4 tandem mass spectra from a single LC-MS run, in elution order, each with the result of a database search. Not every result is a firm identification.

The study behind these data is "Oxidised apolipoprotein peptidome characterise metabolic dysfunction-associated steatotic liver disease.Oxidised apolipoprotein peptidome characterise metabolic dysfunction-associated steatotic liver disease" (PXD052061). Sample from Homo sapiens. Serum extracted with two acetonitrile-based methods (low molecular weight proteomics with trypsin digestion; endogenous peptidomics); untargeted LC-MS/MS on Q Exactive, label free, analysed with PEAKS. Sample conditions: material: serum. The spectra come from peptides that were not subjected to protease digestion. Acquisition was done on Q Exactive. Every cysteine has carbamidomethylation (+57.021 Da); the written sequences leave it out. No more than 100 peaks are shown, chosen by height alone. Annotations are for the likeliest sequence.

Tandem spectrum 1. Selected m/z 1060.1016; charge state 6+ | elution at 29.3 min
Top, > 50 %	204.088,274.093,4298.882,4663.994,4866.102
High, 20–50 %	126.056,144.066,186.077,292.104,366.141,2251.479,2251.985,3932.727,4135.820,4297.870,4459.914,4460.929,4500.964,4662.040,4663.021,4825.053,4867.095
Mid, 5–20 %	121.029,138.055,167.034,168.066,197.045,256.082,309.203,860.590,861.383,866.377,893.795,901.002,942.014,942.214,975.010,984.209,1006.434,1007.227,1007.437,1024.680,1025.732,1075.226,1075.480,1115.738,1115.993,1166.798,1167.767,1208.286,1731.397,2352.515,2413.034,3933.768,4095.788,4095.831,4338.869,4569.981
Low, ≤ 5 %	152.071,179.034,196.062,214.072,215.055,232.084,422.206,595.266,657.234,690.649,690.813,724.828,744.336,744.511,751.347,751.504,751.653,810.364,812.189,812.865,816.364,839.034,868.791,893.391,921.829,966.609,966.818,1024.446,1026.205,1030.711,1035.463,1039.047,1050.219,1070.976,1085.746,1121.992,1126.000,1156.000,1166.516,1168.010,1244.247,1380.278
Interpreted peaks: -
Candidate sequences: unknown

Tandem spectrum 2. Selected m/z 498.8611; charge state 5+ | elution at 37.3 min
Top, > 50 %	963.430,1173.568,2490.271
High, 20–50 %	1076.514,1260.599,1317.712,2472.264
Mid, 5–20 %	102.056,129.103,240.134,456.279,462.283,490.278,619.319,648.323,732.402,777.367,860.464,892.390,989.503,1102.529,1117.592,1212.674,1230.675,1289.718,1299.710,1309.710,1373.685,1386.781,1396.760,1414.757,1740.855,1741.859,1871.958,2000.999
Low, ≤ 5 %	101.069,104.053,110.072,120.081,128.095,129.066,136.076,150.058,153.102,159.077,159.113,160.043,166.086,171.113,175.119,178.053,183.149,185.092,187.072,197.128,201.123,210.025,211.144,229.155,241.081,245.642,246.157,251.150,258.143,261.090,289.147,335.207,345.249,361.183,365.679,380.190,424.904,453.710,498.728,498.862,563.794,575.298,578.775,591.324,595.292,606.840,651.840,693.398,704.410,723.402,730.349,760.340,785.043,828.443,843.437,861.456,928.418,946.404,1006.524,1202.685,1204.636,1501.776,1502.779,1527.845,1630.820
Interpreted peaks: imm(Q) = 101.069, imm(E) = 102.056, imm(M) = 104.053, imm(H) = 110.072, int(GE-CO) = 159.077, int(LG) = 171.113, int(PL-CO) = 183.149, int(SP) = 185.092, int(GE) = 187.072, int(LS) = 201.123, int(PL) = 211.144, b2 = 240.134, b4++ = 245.642, y2 = 246.157, int(LH) = 251.150, int(EK) = 258.143, int(EM) = 261.090, b3-H2O = 335.207, y3 = 361.183, int(LHE) = 380.190, y7++ = 453.710, a4 = 462.283, b4 = 490.278, p^5 = 498.862, y10-NH3++ = 578.775, a5 = 591.324, b10-H2O++ = 606.840, b5 = 619.319, y5 = 648.323, a6 = 704.410, b6 = 732.402, y6-NH3 = 760.340, y6 = 777.367, b7-NH3 = 843.437, b7 = 860.464, y8-NH3 = 946.404, y8 = 963.430, b8 = 989.503, y9 = 1076.514, b9 = 1117.592, y10 = 1173.568, a10 = 1202.685, b10-H2O = 1212.674, b10 = 1230.675, y11 = 1260.599, a11 = 1289.718, b11-H2O = 1299.710, b11 = 1317.712, y12 = 1373.685, a12 = 1386.781, b12-H2O = 1396.760, b12 = 1414.757, y13 = 1501.776, y13 13C = 1502.779, b13 = 1527.845, y14 = 1630.820, y15-H2O = 1740.855, y15-H2O 13C = 1741.859, y16 = 1871.958, y17 = 2000.999, p = 2490.271
Candidate sequences:
#1 [-17.0265]-QKLHELQEKLSPLGEEMRDRA, very high
Modified residues: cyclisation to pyroglutamate on the N-terminus; Precursor error: -0.2 ppm; Matched intensity: 83%; Backbone bonds with an ion: 16 of 20; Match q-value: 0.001; Order taken from the database: Q1-K2, L3-H4, M17-R18, R20-A21

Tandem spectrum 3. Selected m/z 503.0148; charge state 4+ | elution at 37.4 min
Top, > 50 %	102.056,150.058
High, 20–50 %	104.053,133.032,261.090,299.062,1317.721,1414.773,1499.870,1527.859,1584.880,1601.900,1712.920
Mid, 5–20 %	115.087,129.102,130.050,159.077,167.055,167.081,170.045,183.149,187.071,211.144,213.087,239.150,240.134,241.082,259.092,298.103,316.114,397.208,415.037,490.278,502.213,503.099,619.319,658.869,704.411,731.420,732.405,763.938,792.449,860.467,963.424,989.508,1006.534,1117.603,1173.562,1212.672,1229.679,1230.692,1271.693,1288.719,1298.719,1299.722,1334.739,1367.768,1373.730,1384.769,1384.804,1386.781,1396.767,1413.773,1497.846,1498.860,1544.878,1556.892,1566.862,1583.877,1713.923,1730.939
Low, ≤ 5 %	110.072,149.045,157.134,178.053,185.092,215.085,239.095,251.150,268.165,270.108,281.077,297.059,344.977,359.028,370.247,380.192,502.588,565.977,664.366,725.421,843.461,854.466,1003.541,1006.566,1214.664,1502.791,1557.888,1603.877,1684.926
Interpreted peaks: imm(E) = 102.056, imm(M) = 104.053, imm(H) = 110.072, y1 = 150.058, int(GE-CO) = 159.077, int(SP-H2O) = 167.081, int(PL-CO) = 183.149, int(SP) = 185.092, int(GE) = 187.071, int(PL) = 211.144, b2-H2O = 239.150, b2-NH3 = 240.134, int(EE-H2O) = 241.082, int(LH) = 251.150, int(EE) = 259.092, y2-H2O = 261.090, int(PLG) = 268.165, int(GEE-H2O) = 298.103, int(GEE) = 316.114, b3 = 370.247, int(LHE) = 380.192, int(PLGE) = 397.208, b4-NH3 = 490.278, b5-NH3 = 619.319, b11-H2O++ = 658.869, b6-H2O = 731.420, b6-NH3 = 732.405, b13-H2O++ = 763.938, b14-H2O++ = 792.449, b7-NH3 = 860.467, b8-NH3 = 989.508, b8 = 1006.534, b9-NH3 = 1117.603, b11-NH3 = 1317.721, b11 = 1334.739, b12-H2O = 1413.773, b12-NH3 = 1414.773, b13-NH3 = 1527.859, b13 = 1544.878, b14-H2O = 1583.877, b14-NH3 = 1584.880, b14 = 1601.900, b15-H2O = 1712.920, b15-H2O 13C = 1713.923, b15 = 1730.939
Candidate sequences:
#1 QKLHELQEKLSPLGEEM, high
Modified residues: none; Precursor error: +0.1 ppm; Matched intensity: 63%; Backbone bonds with an ion: 7 of 16; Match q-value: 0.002; Order taken from the database: Q1-L3, H4-E8, K9-S11, P12-L13

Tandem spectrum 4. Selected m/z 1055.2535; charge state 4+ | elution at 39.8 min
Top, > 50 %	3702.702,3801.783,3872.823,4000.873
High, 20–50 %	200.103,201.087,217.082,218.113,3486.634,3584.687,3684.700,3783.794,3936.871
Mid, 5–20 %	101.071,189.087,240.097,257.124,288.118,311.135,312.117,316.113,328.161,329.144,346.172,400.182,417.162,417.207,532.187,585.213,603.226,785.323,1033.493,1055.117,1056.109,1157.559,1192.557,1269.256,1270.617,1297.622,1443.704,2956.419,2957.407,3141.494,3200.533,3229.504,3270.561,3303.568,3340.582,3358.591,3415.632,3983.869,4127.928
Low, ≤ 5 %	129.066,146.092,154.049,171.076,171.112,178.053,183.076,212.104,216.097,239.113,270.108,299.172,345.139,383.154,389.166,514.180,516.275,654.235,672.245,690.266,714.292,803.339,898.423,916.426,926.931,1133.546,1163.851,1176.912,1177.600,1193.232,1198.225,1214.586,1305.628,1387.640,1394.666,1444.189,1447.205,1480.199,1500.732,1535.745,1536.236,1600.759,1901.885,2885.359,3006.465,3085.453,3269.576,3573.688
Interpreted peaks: -
Candidate sequences: no reliable match